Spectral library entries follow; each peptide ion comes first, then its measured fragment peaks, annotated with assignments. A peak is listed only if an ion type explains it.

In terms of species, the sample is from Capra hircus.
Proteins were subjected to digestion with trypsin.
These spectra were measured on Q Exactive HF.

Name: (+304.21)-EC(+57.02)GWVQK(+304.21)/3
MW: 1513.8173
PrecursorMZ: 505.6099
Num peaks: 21
101.07 11 Q immonium
102.06 3 E immonium
133.04 8 C(cam) immonium
159.09 100 W immonium
216.11 7 int(GW-CO)
218.06 3 int(C(+57.02)G)
244.11 4 int(GW)
305.21 11 cleaved tag
406.26 6 a1
434.25 45 b1
451.32 31 y1
561.37 8 y2-H2O
562.35 26 y2-NH3
566.29 9 a2
579.37 15 y2
594.28 16 b2
623.31 6 a3
651.30 59 b3
678.44 8 y3
809.39 28 a4
837.38 12 b4
Posterior probability: 99%

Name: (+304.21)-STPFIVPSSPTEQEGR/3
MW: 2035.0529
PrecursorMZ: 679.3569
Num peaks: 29
101.07 5 Q immonium
102.06 5 E immonium
112.09 5 R-NH3 immonium
157.10 23 int(PS-CO)
158.09 5 y1-NH3
167.08 14 int(PS-H2O)
171.11 4 int(TP-CO)
175.12 15 y1
185.09 15 int(PS)
199.11 9 int(TP)
232.14 15 y2
392.24 21 b1
408.70 5 y7++
465.29 5 a2
475.28 34 b2-H2O
489.24 16 y4
493.29 60 b2
618.29 6 y5
709.42 35 a4
719.33 11 y6
737.41 100 b4
816.38 38 y7
850.49 34 b5
903.42 18 y8
949.57 6 b6
990.45 24 y9
1069.50 6 y10-H2O
1070.49 9 y10-NH3
1087.50 65 y10
Posterior probability: 99%

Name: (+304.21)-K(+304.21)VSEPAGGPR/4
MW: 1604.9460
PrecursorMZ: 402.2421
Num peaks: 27
102.05 19 E immonium
112.09 4 R-NH3 immonium
141.10 16 int(PA-CO)
155.08 3 int(GP)
158.09 4 y1-NH3
169.10 8 int(PA)
175.12 10 y1
199.07 6 int(SE-H2O)
217.08 4 int(SE)
255.15 17 y2-NH3
272.17 4 y2
277.66 16 y6++
283.14 3 int(PAGG)
312.17 8 y3-NH3
329.20 4 y3
369.19 10 y4-NH3
369.26 100 b1++
386.22 44 y4
418.79 18 b2++
440.23 3 y5-NH3
453.30 22 b3-H2O++
457.25 46 y5
462.31 9 b3++
526.83 10 b4++
537.28 5 y6-NH3
554.31 37 y6
665.34 3 y7-H2O
Posterior probability: 99%

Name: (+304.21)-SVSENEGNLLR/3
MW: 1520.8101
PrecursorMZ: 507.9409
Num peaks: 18
102.06 86 E immonium
158.09 13 y1-NH3
175.12 70 y1
271.18 16 y2-NH3
285.16 13 int(GNL)
288.20 23 y2
392.24 100 b1
401.29 19 y3
473.30 20 b2-H2O
515.33 17 y4
560.33 32 b3-H2O
572.35 76 y5
578.34 25 b3
683.39 11 y6-H2O
701.40 26 y6
707.38 18 b4
798.41 15 y7-NH3
815.44 28 y7
Posterior probability: 99%

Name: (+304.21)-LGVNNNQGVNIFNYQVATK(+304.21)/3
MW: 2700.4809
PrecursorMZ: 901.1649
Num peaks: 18
101.07 28 Q immonium
136.08 35 Y immonium
271.14 17 int(GVN)
418.29 100 b1
425.18 22 int(FNY)
475.32 32 b2
546.39 17 a3
552.37 54 y2
574.38 58 b3
623.40 76 y3
688.43 26 b4
722.47 41 y4
802.47 25 b5
833.50 18 y5-NH3
916.50 26 b6
1044.58 30 b7
1101.60 33 b8
1314.72 28 b10
Posterior probability: 99%